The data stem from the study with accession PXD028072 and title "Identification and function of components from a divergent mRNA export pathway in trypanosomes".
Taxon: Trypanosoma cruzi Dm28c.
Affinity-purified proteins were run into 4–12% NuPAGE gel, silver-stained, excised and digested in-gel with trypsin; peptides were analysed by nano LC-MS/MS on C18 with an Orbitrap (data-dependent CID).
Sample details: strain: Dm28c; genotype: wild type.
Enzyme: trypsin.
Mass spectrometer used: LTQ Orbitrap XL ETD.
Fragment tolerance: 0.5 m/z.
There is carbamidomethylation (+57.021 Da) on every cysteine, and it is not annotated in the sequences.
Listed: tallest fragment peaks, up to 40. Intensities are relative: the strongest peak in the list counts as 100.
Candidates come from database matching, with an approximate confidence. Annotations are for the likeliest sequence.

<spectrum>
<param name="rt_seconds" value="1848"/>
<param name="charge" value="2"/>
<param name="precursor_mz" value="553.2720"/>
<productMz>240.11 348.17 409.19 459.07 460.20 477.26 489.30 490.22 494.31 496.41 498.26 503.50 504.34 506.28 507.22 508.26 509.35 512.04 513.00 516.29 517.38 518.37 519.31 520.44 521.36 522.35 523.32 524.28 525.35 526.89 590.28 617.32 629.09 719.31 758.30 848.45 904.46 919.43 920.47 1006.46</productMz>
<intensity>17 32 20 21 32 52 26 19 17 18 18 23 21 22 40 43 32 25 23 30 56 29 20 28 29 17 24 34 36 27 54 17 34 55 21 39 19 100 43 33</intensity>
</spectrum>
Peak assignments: 348.17 -> y3, 477.26 -> y4, 590.28 -> y5, 719.31 -> y6, 848.45 -> y7, 919.43 -> y8, 1006.46 -> y9, 516.29 -> b5, 758.30 -> b7, 240.11 -> b3-H2O, 498.26 -> b5-H2O, 460.20 -> y8++ or y4-NH3, 920.47 -> y8 isotope
Putative peptide: VSAEEIESNK (confidence 99%)
Mods: none | Elemental formula: C45H76N12O20 | Intensity explained: 42% | Backbone bonds with an ion: 7 of 9 | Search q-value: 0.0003 | Protein: Putative co-chaperone GrpE (C3747_41g203, A0A2V2X0W6) | Neutral mass: 1104.529 Da | Stretches of unproven order: S8-K10